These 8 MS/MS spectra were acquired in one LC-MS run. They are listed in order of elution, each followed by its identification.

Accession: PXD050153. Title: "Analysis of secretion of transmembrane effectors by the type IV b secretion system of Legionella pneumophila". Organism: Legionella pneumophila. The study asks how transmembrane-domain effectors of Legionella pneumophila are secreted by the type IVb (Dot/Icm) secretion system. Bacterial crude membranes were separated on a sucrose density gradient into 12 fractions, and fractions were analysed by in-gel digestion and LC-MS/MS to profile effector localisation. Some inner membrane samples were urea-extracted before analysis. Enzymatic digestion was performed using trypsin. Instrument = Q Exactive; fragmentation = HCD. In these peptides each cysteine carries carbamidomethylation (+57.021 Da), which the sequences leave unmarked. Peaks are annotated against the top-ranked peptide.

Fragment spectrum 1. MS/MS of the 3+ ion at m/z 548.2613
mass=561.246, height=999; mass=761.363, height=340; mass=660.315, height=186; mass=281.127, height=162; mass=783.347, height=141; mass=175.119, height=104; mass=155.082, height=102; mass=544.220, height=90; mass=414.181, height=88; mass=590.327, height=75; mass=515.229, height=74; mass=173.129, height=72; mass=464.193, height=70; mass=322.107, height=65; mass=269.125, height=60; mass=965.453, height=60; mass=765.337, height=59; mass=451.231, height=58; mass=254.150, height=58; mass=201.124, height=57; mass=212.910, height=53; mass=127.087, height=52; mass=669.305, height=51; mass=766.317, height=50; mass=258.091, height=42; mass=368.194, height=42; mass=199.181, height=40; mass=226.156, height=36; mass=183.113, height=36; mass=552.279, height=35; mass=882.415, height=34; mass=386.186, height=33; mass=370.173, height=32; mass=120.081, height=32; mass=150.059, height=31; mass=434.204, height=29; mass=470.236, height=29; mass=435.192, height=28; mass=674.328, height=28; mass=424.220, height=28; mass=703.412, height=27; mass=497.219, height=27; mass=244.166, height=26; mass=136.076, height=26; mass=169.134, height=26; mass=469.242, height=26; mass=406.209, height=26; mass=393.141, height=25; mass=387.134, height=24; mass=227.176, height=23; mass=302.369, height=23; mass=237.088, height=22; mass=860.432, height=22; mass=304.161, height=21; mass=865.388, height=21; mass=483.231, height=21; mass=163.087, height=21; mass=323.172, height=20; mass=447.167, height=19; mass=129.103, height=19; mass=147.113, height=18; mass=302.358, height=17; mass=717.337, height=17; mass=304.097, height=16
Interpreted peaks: 175.119 is y1+ +R, 304.161 is y2+ +E, 464.193 is y3+ +C, 561.246 is y4+ +P, 281.127 is y4++, 660.315 is y5+ +V, 761.363 is y6+ +T, 860.432 is y7+ +V, 155.082 is b2+ +GP, 254.150 is b3+ +V, 414.181 is b4+ +C, 515.229 is b5+ +T, 669.305 is b7+ +PG, 783.347 is b8+ +N, 882.415 is b9+ +V, 447.167 is y3-NH3+, 544.220 is y4-NH3+, 497.219 is b5-H2O+, 765.337 is b8-H2O+, 766.317 is b8-NH3+, 865.388 is b9-NH3+, 965.453 is b10-H2O+, 127.087 is a2+, 226.156 is a3+, 386.186 is a4+, 173.129 is int(VT-CO), 183.113 is int(VT-H2O), 201.124 is int(VT), 258.091 is int(PC), 269.125 is int(PGN), 368.194 is int(PGNV), 370.173 is int(TPGN), 387.134 is int(PCE), 469.242 is int(PGNVT)
First choice: GPVCTPGNVTVPCER 99%
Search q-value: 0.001

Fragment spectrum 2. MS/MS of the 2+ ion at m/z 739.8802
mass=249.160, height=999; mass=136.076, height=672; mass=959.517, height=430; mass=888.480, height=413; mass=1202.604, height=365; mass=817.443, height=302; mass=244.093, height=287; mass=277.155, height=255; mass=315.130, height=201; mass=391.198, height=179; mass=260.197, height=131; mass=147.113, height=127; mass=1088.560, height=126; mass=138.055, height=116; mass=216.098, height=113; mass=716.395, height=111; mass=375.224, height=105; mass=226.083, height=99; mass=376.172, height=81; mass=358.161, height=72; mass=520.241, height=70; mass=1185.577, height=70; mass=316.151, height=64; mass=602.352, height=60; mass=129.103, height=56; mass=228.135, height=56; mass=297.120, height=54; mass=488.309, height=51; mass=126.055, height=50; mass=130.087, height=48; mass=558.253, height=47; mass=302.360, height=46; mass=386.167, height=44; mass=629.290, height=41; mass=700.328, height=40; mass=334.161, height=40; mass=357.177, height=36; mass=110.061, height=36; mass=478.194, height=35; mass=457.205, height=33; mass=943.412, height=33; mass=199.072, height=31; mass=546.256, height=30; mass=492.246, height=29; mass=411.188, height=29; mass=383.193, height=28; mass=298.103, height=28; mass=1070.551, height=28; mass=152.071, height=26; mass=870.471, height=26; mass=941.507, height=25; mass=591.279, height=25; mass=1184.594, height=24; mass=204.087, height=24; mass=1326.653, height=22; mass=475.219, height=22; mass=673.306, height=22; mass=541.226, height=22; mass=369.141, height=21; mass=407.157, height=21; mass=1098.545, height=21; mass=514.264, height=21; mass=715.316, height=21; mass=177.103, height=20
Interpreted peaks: 147.113 is y1+ +K, 260.197 is y2+ +I, 375.224 is y3+ +D, 488.309 is y4+ +L, 602.352 is y5+ +N, 716.395 is y6+ +N, 817.443 is y7+ +T, 888.480 is y8+ +A, 959.517 is y9+ +A, 1088.560 is y10+ +E, 1202.604 is y11+ +N, 277.155 is b2+ +YI, 391.198 is b3+ +N, 520.241 is b4+ +E, 591.279 is b5+ +A, 129.103 is y1-H2O+, 130.087 is y1-NH3+, 870.471 is y8-H2O+, 941.507 is y9-H2O+, 1070.551 is y10-H2O+, 1184.594 is y11-H2O+, 1185.577 is y11-NH3+, 249.160 is a2+, 492.246 is a4+, 216.098 is int(TN), 226.083 is int(NE-H2O), 228.135 is int(IN), 244.093 is int(NE), 297.120 is int(NEA-H2O), 315.130 is int(NEA), 357.177 is int(INE), 386.167 is int(NEAA), 457.205 is int(NNLD), 136.076 is Imm-Y
First choice: YINEAATNNLDIK 99%
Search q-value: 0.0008

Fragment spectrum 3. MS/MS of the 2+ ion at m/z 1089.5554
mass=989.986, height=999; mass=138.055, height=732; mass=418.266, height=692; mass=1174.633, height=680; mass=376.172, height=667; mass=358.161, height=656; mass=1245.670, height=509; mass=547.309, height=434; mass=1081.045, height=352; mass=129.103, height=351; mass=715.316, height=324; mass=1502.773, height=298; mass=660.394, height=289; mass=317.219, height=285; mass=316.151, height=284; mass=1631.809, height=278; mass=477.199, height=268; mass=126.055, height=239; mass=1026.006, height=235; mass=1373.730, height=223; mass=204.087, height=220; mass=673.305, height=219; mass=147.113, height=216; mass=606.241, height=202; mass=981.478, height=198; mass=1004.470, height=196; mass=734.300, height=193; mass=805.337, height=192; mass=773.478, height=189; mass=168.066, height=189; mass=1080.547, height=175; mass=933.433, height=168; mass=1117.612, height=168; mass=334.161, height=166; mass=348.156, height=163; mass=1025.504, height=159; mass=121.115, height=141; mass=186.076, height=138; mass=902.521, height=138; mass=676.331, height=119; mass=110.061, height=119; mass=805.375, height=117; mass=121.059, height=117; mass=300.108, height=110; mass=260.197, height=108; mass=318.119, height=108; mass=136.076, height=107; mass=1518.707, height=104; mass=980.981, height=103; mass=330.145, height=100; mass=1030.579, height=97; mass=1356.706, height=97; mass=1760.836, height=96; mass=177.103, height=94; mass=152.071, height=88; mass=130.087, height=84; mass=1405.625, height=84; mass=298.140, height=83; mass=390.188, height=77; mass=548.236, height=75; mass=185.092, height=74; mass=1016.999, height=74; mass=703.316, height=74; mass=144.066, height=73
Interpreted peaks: 147.113 is y1+ +K, 260.197 is y2+ +I, 317.219 is y3+ +G, 418.266 is y4+ +T, 547.309 is y5+ +E, 660.394 is y6+ +L, 773.478 is y7+ +L, 902.521 is y8+ +E, 1030.579 is y9+ +Q, 1117.612 is y10+ +S, 1174.633 is y11+ +G, 1245.670 is y12+ +A, 1373.730 is y13+ +Q, 1502.773 is y14+ +E, 989.986 is y18++, 1025.504 is y19++ +A, 676.331 is b6+, 805.375 is b7+ +E, 933.433 is b8+ +Q, 1004.470 is b9+ +A, 1405.625 is b13+, 703.316 is b13++, 1518.707 is b14+ +L, 1760.836 is b16+ +LE, 129.103 is y1-H2O+, 130.087 is y1-NH3+, 1356.706 is y13-NH3+, 980.981 is y18-H2O++, 981.478 is y18-NH3++, 1016.999 is y19-NH3++, 1080.547 is precursor-H2O++, 1081.045 is precursor-NH3++, 185.092 is int(PS), 330.145 is int(PSY-H2O), 348.156 is int(PSY), 477.199 is int(PSYE), 606.241 is int(PSYEE), 734.300 is int(PSYEEQ), 136.076 is Imm-Y, 1026.006 is y19++ 13C
First choice: KAPSYEEQAGSQELLETGIK 99%
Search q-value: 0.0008; Protein: ATP synthase subunit beta (atpD, Q5ZRA1)

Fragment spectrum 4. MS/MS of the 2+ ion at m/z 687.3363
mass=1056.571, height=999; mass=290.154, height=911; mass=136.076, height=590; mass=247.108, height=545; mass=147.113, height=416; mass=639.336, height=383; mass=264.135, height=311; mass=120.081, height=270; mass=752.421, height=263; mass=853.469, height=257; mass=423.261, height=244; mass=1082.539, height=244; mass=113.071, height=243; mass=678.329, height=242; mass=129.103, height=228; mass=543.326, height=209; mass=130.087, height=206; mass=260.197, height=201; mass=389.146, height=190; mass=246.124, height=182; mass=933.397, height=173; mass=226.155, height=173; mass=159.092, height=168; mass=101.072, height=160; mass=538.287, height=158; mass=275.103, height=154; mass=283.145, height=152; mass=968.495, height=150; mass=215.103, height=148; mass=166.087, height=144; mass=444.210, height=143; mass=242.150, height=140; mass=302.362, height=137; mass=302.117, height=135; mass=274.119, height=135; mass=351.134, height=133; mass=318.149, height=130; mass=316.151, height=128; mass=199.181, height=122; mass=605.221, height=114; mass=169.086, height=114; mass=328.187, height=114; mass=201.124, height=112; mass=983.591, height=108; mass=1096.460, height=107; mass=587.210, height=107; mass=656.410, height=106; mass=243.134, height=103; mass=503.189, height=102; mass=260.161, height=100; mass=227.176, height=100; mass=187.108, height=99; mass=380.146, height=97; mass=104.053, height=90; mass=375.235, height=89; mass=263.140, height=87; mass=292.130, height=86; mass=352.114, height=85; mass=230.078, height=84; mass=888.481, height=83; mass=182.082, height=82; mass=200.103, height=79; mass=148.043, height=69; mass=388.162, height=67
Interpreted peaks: 147.113 is y1+ +K, 260.197 is y2+ +L, 423.261 is y3+ +Y, 538.287 is y4+ +D, 639.336 is y5+ +T, 752.421 is y6+ +L, 853.469 is y7+ +T, 968.495 is y8+ +D, 1082.539 is y9+ +N, 292.130 is b2+ +QY, 129.103 is y1-H2O+, 130.087 is y1-NH3+, 274.119 is b2-H2O+, 275.103 is b2-NH3+, 388.162 is b3-H2O+, 389.146 is b3-NH3+, 503.189 is b4-H2O+, 605.221 is b5-NH3+, 933.397 is b8-H2O+, 1096.460 is b9-H2O+, 101.072 is a1+, 264.135 is a2+, 678.329 is precursor-H2O++, 230.078 is int(ND), 380.146 is int(TDY), 444.210 is int(NDTL), 136.076 is Imm-Y
First choice: QYNDTLTDYLK 99%
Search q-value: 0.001

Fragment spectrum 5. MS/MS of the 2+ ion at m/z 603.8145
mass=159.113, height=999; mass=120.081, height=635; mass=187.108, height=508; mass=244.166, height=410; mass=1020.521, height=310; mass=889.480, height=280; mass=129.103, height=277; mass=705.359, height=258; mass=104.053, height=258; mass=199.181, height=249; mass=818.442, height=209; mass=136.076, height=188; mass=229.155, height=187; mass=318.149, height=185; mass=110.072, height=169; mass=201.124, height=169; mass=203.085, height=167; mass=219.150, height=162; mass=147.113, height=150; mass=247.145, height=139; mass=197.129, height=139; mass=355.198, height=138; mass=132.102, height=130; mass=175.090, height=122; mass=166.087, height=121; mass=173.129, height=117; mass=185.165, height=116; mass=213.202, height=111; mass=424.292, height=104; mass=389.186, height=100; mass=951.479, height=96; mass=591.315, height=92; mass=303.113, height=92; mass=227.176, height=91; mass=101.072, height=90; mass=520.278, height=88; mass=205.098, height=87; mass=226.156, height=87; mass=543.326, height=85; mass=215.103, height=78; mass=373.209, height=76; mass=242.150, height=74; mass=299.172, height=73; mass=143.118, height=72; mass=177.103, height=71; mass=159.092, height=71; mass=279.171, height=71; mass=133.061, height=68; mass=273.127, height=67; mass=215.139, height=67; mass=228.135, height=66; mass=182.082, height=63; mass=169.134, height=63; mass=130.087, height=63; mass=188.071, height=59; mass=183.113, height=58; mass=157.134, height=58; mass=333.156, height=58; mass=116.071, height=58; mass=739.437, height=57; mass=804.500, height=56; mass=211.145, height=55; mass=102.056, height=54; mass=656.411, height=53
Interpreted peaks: 147.113 is y1+ +K, 244.166 is y2+ +P, 373.209 is y3+ +E, 520.278 is y4+ +F, 591.315 is y5+ +A, 705.359 is y6+ +N, 818.442 is y7+ +I, 889.480 is y8+ +A, 1020.521 is y9+ +M, 187.108 is b2+ +SV, 318.149 is b3+ +M, 389.186 is b4+ +A, 129.103 is y1-H2O+, 130.087 is y1-NH3+, 226.156 is y2-H2O+, 355.198 is y3-H2O+, 159.113 is a2+, 175.090 is int(MA-CO), 203.085 is int(MA), 228.135 is int(IN), 299.172 is int(AIN), 333.156 is int(NAF), 102.056 is Imm-E, 104.053 is Imm-M, 120.081 is Imm-F
First choice: SVMAINAFEPK 99%
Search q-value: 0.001; Protein: Protein translocase subunit SecA (secA, Q5ZVH7)

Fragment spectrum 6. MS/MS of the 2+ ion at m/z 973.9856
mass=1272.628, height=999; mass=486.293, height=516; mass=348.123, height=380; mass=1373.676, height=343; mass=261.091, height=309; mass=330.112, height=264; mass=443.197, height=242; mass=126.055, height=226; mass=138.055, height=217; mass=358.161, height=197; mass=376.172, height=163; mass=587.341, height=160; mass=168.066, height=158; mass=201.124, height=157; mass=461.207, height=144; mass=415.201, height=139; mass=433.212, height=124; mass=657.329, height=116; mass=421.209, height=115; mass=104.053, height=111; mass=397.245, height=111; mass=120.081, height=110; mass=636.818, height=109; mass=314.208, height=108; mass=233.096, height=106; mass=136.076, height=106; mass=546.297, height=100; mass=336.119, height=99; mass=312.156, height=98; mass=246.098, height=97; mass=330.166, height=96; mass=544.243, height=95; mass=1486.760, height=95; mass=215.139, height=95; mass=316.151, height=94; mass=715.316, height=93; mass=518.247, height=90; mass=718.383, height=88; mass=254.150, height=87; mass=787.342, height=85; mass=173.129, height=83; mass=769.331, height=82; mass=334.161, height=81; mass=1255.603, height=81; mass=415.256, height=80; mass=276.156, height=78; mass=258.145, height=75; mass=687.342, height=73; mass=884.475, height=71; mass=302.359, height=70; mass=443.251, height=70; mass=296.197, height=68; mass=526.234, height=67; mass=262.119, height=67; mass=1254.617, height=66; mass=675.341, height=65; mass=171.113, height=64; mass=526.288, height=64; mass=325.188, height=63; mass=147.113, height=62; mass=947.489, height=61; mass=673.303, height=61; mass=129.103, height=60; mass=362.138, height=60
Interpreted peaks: 147.113 is y1+ +K, 276.156 is y2+ +E, 486.293 is y4+ +PL, 587.341 is y5+ +T, 718.383 is y6+ +M, 947.489 is y8+ +TQ, 1272.628 is y11+ +PNN, 636.818 is y11++, 1373.676 is y12+ +T, 687.342 is y12++, 1486.760 is y13+ +L, 261.091 is b2+ +ME, 348.123 is b3+ +S, 461.207 is b4+ +L, 675.341 is b6+ +LT, 129.103 is y1-H2O+, 258.145 is y2-H2O+, 1254.617 is y11-H2O+, 1255.603 is y11-NH3+, 330.112 is b3-H2O+, 443.197 is b4-H2O+, 657.329 is b6-H2O+, 233.096 is a2+, 433.212 is a4+, 173.129 is int(SL-CO), 201.124 is int(SL), 215.139 is int(LT), 296.197 is int(SLL-H2O), 312.156 is int(ESL-H2O), 314.208 is int(SLL), 330.166 is int(ESL), 415.256 is int(SLLT), 443.251 is int(ESLL), 104.053 is Imm-M
First choice: MESLLTPNNTQMTPLEK 99%
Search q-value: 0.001

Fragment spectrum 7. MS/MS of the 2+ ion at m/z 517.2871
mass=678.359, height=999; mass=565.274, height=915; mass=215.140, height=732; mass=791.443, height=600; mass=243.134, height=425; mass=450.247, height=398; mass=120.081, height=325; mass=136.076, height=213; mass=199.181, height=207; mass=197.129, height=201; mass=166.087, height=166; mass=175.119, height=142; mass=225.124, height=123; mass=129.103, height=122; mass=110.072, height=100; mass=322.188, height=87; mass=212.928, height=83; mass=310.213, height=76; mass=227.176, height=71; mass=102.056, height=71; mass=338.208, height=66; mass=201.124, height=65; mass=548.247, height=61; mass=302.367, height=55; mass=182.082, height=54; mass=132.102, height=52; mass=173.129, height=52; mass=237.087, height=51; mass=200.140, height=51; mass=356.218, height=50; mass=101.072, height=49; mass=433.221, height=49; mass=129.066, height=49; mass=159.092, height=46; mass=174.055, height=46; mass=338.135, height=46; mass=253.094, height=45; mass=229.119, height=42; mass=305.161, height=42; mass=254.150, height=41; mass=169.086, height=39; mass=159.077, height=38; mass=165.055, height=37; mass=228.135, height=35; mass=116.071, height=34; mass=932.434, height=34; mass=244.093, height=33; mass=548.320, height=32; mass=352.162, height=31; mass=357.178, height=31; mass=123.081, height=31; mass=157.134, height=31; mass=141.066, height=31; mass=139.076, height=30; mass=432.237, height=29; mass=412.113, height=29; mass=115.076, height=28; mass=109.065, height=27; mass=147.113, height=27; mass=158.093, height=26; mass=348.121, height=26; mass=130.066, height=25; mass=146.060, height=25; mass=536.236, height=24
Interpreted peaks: 175.119 is y1+ +R, 322.188 is y2+ +F, 450.247 is y3+ +Q, 565.274 is y4+ +D, 678.359 is y5+ +I, 791.443 is y6+ +I, 243.134 is b2+ +EL, 356.218 is b3+ +I, 158.093 is y1-NH3+, 305.161 is y2-NH3+, 432.237 is y3-H2O+, 433.221 is y3-NH3+, 548.247 is y4-NH3+, 225.124 is b2-H2O+, 338.208 is b3-H2O+, 102.056 is a1+, 215.140 is a2+, 199.181 is int(LI-CO), 201.124 is int(ID-CO), 227.176 is int(LI), 229.119 is int(ID), 244.093 is int(DQ), 357.178 is int(IDQ), 101.072 is Imm-Q, 120.081 is Imm-F
First choice: ELIIDQFR 99%
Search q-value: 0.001; Protein: Transcription termination/antitermination protein NusA (nusA, A0A2S6EU60)

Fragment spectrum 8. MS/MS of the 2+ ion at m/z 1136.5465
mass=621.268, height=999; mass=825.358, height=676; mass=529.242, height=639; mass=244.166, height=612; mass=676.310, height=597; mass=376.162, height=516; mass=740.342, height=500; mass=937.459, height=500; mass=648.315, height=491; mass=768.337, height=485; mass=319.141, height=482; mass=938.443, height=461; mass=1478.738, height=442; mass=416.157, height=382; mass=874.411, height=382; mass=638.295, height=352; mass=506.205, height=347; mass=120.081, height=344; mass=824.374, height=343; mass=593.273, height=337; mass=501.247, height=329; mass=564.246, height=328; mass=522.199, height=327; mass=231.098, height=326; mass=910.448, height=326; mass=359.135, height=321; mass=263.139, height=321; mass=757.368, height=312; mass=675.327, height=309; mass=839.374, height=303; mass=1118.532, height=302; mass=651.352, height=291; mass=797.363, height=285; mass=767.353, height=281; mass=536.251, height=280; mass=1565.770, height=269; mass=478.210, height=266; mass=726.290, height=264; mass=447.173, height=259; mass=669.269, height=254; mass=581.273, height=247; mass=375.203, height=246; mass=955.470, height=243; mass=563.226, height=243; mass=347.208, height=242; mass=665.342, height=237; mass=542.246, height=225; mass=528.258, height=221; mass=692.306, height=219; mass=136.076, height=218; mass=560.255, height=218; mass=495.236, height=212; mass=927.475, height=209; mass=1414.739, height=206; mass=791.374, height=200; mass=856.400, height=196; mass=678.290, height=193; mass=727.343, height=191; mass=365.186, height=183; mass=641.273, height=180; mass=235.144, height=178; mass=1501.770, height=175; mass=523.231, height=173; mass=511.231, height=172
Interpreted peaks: 244.166 is y2+ +PK, 651.352 is y5+ +PFY, 1478.738 is y12+, 1565.770 is y13+ +S, 231.098 is b2+ +TE, 447.173 is b4+ +TD, 560.255 is b5+ +L, 1414.739 is y12-CH4SO+, 1501.770 is y13-CH4SO+, 542.246 is b5-H2O+, 120.081 is Imm-F, 136.076 is Imm-Y
First choice: TETDLFSPVEQIM(+15.99)NPFYPK 90%
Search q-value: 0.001